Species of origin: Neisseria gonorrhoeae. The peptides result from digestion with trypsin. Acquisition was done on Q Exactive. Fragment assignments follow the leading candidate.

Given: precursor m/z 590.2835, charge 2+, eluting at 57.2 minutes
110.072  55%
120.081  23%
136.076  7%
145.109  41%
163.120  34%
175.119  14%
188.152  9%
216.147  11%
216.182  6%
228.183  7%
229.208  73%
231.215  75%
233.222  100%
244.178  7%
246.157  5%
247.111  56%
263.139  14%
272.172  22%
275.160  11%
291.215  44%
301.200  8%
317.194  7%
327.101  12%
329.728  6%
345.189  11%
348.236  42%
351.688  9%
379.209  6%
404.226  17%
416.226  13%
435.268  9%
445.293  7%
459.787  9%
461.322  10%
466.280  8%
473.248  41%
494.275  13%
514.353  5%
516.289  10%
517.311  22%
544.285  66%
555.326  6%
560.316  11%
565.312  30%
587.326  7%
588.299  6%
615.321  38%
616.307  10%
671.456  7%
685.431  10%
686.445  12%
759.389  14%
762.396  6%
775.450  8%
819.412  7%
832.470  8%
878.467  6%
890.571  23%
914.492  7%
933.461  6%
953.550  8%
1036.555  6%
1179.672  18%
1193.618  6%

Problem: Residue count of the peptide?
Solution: Residues: 11.

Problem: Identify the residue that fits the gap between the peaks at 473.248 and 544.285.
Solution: The spacing of 71.037 matches alanine (A), whose residue mass is 71.037.

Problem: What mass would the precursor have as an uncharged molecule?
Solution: Subtract 1.00728 from the m/z and multiply the result by 2: 1178.552 Da.

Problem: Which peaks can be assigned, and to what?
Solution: 247.111 (y2 +PM), 216.147 (b1 +(+144.10)-A), 345.189 (b2 +E), 416.226 (b3 +A), 473.248 (b4 +G), 544.285 (b5 +A), 615.321 (b6 +A), 762.396 (b7 +F), 819.412 (b8 +G), 933.461 (b9 +N), 188.152 (a1), 317.194 (a2), 516.289 (a5), 587.326 (a6), 120.081 (F immonium), 145.109 (intact tag)

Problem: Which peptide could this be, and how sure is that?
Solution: (+144.10)-AEAGAAFGNPM - very high

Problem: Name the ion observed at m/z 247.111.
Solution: You are looking at y2 at m/z 247.111, which corresponds to the last 2 residues (PM), charge 1+.

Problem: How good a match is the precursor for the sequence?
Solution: From the calculated m/z, 590.2829, an error of +1.1 ppm follows.

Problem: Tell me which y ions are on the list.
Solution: y2.

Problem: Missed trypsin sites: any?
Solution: It has none.